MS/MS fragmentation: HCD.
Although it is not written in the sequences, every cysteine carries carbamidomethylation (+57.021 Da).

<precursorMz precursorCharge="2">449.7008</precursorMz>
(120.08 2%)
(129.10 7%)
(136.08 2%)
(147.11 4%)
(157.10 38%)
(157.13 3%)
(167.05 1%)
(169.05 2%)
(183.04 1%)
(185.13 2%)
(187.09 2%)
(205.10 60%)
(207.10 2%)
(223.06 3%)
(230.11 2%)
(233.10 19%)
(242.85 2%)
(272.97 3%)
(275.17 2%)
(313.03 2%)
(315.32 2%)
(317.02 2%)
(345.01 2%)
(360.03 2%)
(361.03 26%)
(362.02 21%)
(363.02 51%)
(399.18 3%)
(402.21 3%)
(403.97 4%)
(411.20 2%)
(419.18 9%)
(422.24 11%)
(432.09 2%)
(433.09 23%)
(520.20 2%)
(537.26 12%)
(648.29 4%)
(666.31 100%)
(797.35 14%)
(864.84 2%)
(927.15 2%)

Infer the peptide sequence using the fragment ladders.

Precursor (2+) at m/z 449.7008: neutral mass 897.387 Da.

y ions read from the C-terminal end; the starting point is water plus a proton (19.018):
y1 147.11: +128.09 = K
y2 275.17: +128.06 = Q
y3 422.24: +147.07 = F
y4 537.26: +115.02 = D
y5 666.31: +129.05 = E
y6 797.35: +131.04 = M
Delta mass, final y ion to intact peptide (MH+): 101.04 = T

The match is the peptide TMEDFQK. Its calculated mass is 897.390 Da.

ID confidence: 99%
Fragment matches: 666.31 (y5), 205.10 (a2), 233.10 (b2), 797.35 (y6), 537.26 (y4), 422.24 (y3), 129.10 (y1-H2O), 147.11 (y1), 648.29 (y5-H2O), 399.18 (y6^2), 520.20 (internal EDFQ), 275.17 (y2), 120.08 (immonium F)